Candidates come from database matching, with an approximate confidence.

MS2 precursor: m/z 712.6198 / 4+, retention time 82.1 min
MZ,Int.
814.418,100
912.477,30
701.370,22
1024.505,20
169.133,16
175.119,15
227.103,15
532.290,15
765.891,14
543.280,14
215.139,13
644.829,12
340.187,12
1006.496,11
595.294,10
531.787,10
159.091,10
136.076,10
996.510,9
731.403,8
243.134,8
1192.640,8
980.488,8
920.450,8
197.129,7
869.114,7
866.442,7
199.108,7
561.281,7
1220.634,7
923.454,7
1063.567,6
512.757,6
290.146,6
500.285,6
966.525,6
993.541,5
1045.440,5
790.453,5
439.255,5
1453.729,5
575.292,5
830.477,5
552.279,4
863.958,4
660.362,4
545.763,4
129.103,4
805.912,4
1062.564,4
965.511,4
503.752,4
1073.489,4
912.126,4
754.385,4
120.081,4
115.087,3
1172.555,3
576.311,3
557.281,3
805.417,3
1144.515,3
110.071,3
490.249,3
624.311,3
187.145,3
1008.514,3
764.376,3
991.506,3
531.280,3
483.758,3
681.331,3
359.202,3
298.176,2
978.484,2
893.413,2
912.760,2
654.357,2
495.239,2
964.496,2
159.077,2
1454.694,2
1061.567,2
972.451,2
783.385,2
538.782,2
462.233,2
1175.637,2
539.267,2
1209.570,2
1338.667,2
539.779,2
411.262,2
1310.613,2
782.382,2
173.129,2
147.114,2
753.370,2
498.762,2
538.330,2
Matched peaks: 814.418 [y14++], 912.477 [y16++], 701.370 [y12++], 1024.505 [b10], 169.133 [PV-CO internal], 175.119 [y1], 227.103 [PE internal], 765.891 [y13++], 543.280 [y14+++], 215.139 [a2], 644.829 [y11++], 340.187 [PEL internal], 1006.496 [b10-H2O], 595.294 [y10++], 996.510 [a10], 243.134 [b2], 1192.640 [a12], 197.129 [PV internal], 869.114 [y24+++], 866.442 [b8], 199.108 [TP internal], 561.281 [b11++], 1220.634 [b12], 923.454 [b9], 512.757 [b10++], 290.146 [y2], 500.285 [b4], 439.255 [VPEL internal], 575.292 [y4], 552.279 [b11-H2O++], 863.958 [y15++], 545.763 [y9++], 805.912 [y14-NH3++], 503.752 [b10-H2O++], 1073.489 [y9-NH3], 912.126 [y25+++], 1172.555 [y10-NH3], 576.311 [y15+++], 557.281 [y4-H2O], 805.417 [y14-H2O++], 991.506 [y18++], 298.176 [TPV internal], 654.357 [b6], 495.239 [y8++], 159.077 [GT internal], 972.451 [y8-NH3], 462.233 [b9++]
Candidates, best first:
1) LETRPGPDGTPVPELVVTGELDREN[Deamidated]R	very strong
Mods: deamidation on N25; Molecular formula: C121H199N35O44; Theoretical neutral mass: 2846.4410 Da; Mass error: +3.2 ppm; Share of listed intensity explained: 69%; Protein match: Protocadherin-16 (DCHS1, Q96JQ0); Protein positions: 193-218; Species: Homo sapiens; Precursor neutral mass: 2846.450 Da

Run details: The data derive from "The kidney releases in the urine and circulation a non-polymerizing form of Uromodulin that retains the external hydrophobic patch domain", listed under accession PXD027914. Sample: Homo sapiens. Experimental condition: material: urine; method: Orbitrap Exploris 480, FAIMS 3 compensation voltages, 180 min gradient. Proteins were proteolysed with trypsin. Frag. method: HCD.